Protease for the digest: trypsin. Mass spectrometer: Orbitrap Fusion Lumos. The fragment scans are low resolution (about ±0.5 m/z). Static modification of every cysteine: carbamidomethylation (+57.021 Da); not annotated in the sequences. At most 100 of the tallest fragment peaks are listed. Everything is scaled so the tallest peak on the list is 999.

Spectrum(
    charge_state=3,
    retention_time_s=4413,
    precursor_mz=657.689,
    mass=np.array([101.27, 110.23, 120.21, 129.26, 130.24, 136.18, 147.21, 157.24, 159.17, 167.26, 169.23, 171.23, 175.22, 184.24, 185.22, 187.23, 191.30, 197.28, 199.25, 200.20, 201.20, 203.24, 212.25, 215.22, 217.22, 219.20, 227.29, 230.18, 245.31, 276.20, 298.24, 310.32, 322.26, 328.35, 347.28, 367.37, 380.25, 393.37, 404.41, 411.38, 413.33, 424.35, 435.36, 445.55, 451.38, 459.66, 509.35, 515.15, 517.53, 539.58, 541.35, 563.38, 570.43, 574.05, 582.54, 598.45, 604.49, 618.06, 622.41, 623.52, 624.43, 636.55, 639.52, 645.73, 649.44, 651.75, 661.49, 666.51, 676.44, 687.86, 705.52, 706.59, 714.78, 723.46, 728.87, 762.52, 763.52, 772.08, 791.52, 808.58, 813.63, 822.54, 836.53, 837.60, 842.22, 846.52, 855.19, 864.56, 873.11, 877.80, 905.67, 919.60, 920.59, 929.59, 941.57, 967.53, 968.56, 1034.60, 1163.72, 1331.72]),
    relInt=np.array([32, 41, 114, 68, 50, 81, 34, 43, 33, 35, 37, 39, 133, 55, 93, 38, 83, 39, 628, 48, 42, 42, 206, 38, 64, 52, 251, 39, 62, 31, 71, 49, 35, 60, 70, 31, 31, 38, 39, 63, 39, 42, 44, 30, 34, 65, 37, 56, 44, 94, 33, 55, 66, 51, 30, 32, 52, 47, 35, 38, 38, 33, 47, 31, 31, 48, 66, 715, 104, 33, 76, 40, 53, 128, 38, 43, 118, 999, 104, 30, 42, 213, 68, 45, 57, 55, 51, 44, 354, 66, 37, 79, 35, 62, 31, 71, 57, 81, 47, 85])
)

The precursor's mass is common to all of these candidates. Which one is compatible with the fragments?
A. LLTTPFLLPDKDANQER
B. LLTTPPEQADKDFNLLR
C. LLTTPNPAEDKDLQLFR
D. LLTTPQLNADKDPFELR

C

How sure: 0.99
Annotation: y13²⁺ 772.08 | y11²⁺ 666.51 | a2 199.25 | y15²⁺ 873.11 | b2 227.29 | y14²⁺ 822.54 | y1 175.22 | y12²⁺ 723.46 | F immonium 120.21 | y5 676.44 | y6 791.52 | y11 1331.72 | y8 1034.60 | y7 919.60 | y16²⁺ 929.59 | b3 328.35 | y4 563.38 | y10²⁺ 618.06 | y3 435.36 | y2 322.26 | b6-H2O 622.41 | y7 13C 920.59 | b8 808.58